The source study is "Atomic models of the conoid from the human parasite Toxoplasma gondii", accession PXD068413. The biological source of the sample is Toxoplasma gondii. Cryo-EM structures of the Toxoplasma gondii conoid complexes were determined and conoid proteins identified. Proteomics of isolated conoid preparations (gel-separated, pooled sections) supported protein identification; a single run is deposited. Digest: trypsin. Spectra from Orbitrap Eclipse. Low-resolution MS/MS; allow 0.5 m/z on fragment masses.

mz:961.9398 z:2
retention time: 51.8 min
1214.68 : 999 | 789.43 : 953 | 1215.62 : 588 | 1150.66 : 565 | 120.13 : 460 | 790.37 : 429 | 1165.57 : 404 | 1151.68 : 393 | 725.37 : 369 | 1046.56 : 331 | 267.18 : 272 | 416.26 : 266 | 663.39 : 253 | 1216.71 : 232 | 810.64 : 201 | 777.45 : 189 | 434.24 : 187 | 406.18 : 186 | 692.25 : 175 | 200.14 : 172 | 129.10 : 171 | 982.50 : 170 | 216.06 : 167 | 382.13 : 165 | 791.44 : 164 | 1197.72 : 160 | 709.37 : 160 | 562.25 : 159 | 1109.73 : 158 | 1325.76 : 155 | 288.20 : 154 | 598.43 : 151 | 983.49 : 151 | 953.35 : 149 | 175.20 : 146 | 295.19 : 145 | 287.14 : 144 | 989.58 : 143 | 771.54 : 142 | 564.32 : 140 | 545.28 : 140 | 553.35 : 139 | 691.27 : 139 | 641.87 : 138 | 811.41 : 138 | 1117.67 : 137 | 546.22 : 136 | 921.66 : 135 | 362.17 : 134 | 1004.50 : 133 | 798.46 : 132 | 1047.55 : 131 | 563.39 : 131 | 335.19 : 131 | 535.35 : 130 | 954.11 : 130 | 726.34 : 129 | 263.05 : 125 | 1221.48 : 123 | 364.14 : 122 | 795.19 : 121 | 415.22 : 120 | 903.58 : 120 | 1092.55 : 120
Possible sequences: {"FFSAGAQPAGSLPNM(ox)STHS": "90%"}
Modified residues: oxidation on M15; Formula: C83H123N23O28S; Error: +1.1 ppm; Explained intensity: 35%; Bonds covered: 8 of 18; Protein match: HEAT repeat-containing protein (TGME49_216590, S8ETD7); Protein positions: 992-1010; Organism: Toxoplasma gondii; Measured neutral mass: 1921.865 Da
Assigned peaks:
1214.68 : 999 "y12" | 789.43 : 953 "y7" | 1215.62 : 588 "y12 iso1" | 1150.66 : 565 "unassigned" | 120.13 : 460 "unassigned" | 790.37 : 429 "y7 iso1" | 1165.57 : 404 "unassigned" | 1151.68 : 393 "unassigned" | 725.37 : 369 "unassigned" | 1046.56 : 331 "y10" | 267.18 : 272 "a2" | 416.26 : 266 "unassigned" | 663.39 : 253 "unassigned" | 1216.71 : 232 "unassigned" | 810.64 : 201 "unassigned" | 777.45 : 189 "unassigned" | 434.24 : 187 "unassigned" | 406.18 : 186 "unassigned" | 692.25 : 175 "y6" | 200.14 : 172 "unassigned" | 129.10 : 171 "unassigned" | 982.50 : 170 "unassigned" | 216.06 : 167 "unassigned" | 382.13 : 165 "b3" | 791.44 : 164 "unassigned" | 1197.72 : 160 "unassigned" | 709.37 : 160 "b7" | 562.25 : 159 "unassigned" | 1109.73 : 158 "unassigned" | 1325.76 : 155 "unassigned" | 288.20 : 154 "unassigned" | 598.43 : 151 "unassigned" | 983.49 : 151 "unassigned" | 953.35 : 149 "unassigned" | 175.20 : 146 "unassigned" | 295.19 : 145 "b2" | 287.14 : 144 "unassigned" | 989.58 : 143 "y9" | 771.54 : 142 "unassigned" | 564.32 : 140 "unassigned" | 545.28 : 140 "unassigned" | 553.35 : 139 "a6" | 691.27 : 139 "unassigned" | 641.87 : 138 "unassigned" | 811.41 : 138 "unassigned" | 1117.67 : 137 "y11" | 546.22 : 136 "unassigned" | 921.66 : 135 "unassigned" | 362.17 : 134 "unassigned" | 1004.50 : 133 "b11-NH3" | 798.46 : 132 "unassigned" | 1047.55 : 131 "y10 iso1" | 563.39 : 131 "unassigned" | 335.19 : 131 "unassigned" | 535.35 : 130 "unassigned" | 954.11 : 130 "unassigned" | 726.34 : 129 "unassigned" | 263.05 : 125 "unassigned" | 1221.48 : 123 "unassigned" | 364.14 : 122 "unassigned" | 795.19 : 121 "unassigned" | 415.22 : 120 "unassigned" | 903.58 : 120 "unassigned" | 1092.55 : 120 "unassigned"